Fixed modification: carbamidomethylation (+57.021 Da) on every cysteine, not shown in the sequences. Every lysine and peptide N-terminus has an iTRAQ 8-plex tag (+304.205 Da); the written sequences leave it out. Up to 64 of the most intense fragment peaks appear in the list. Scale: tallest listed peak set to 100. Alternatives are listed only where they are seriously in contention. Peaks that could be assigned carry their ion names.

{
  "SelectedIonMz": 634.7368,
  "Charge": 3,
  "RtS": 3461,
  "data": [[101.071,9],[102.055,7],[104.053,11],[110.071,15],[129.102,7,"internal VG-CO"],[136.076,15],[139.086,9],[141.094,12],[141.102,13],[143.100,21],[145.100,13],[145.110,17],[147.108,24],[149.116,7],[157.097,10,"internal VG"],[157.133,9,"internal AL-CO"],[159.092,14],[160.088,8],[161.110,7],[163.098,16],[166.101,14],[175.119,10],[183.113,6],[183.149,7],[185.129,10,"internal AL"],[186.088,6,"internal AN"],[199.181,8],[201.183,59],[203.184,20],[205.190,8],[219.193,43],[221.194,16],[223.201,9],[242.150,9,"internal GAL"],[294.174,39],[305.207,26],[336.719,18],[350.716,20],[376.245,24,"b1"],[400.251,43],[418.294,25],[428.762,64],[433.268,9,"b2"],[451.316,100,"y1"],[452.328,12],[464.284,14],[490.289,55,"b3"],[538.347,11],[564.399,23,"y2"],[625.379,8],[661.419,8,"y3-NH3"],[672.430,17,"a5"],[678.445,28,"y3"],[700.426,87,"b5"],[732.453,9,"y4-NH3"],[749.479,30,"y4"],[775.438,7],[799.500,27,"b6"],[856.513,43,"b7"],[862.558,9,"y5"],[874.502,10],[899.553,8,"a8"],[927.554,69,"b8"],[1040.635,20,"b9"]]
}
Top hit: AGGPLVGALLANLK
Assignment confidence: 99%
Runners-up: nothing close
Elemental formula: C73[13C]14H152N22[15N]2O22 | Precursor mass error: -2.0 ppm | Explained intensity: 46% | Backbone bonds with an ion: 12 of 13 | Precursor neutral mass: 1901.189 Da

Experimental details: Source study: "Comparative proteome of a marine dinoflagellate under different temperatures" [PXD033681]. This sample is of Prorocentrum donghaiense origin. Digest: trypsin. Setup: Q Exactive, HCD.